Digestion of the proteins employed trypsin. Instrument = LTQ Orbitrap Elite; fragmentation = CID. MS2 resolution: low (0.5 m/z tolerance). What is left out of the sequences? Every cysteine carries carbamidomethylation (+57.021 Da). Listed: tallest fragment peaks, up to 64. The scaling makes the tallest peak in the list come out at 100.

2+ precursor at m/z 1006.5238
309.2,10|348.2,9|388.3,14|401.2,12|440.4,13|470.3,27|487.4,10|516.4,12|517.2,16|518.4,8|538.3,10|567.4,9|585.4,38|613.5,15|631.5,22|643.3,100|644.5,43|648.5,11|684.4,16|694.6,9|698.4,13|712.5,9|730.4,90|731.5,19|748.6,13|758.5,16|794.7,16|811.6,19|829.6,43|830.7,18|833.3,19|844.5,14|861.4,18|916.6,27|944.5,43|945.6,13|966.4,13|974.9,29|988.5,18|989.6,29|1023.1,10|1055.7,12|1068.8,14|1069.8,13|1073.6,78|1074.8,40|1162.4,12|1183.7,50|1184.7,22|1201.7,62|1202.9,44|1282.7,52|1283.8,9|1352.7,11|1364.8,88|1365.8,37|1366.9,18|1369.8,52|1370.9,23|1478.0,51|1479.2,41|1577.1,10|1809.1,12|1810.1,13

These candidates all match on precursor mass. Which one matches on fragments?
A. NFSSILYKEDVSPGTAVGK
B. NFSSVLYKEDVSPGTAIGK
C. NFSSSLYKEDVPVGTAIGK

Choose B, NFSSVLYKEDVSPGTAIGK. Matched fragment ions of the b and y series: 3 for A, 17 for B and 4 for C.

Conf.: 0.99
Peaks accounted for:
mz,ion
388.3,y_4+
643.3,y_7+
730.4,y_8+
829.6,y_9+
944.5,y_10+
1073.6,y_11+
1201.7,y_12+
1364.8,y_13+
1478.0,y_14+
648.5,b_6+
1183.7,b_10+
1282.7,b_11+
1369.8,b_12+
1809.1,b_17+
712.5,y_8-H2O+
1055.7,y_11-H2O+
517.2,b_5-H2O+
631.5,b_6-NH3+
1352.7,b_12-NH3+
811.6,b_7+ or y_9-H2O+
644.5,y_7+ isotope
731.5,y_8+ isotope
830.7,y_9+ isotope
945.6,y_10+ isotope
1074.8,y_11+ isotope
1184.7,b_10+ isotope
1202.9,y_12+ isotope
1283.8,b_11+ isotope
1365.8,y_13+ isotope
1370.9,b_12+ isotope
1479.2,y_14+ isotope
1810.1,b_17+ isotope